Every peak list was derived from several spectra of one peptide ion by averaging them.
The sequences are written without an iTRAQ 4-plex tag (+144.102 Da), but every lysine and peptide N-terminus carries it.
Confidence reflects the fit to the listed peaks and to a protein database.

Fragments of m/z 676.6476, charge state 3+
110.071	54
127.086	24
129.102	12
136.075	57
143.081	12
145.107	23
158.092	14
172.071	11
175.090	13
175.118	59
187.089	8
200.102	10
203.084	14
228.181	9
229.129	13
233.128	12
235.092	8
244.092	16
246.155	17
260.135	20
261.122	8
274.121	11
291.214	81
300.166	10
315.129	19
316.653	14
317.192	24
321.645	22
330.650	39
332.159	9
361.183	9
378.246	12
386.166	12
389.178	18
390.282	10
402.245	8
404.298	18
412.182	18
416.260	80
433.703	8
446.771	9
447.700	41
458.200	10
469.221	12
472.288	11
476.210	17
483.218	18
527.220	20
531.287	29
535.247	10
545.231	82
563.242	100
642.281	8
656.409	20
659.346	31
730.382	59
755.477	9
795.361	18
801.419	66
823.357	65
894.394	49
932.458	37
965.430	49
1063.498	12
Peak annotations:
175.118 y1
246.155 y2
317.192 y3
416.260 y4
531.287 y5
659.346 y6
730.382 y7
801.419 y8
932.458 y9
1063.498 y10
260.135 b1
389.178 b2
476.210 b3
563.242 b4
823.357 b6
894.394 b7
965.430 b8
158.092 y1-NH3
229.129 y2-NH3
300.166 y3-NH3
458.200 b3-H2O
545.231 b4-H2O
642.281 b5-H2O
361.183 a2
535.247 a4
795.361 a6
143.081 AA internal
175.090 AM-CO internal
200.102 AQ internal
203.084 AM internal
233.128 PY-CO internal
244.092 QD internal
261.122 PY internal
274.121 AAM internal
315.129 AQD internal
332.159 PYA internal
386.166 AAQD internal
136.075 immonium Y
145.107 intact tag
Proposed sequence: DESSPYAAMMAAQDVAAR - 0.99
Mods: only the fixed ones
Share of listed intensity explained: 69%

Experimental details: Species: Plasmodium falciparum. Precursor fragmentation: HCD.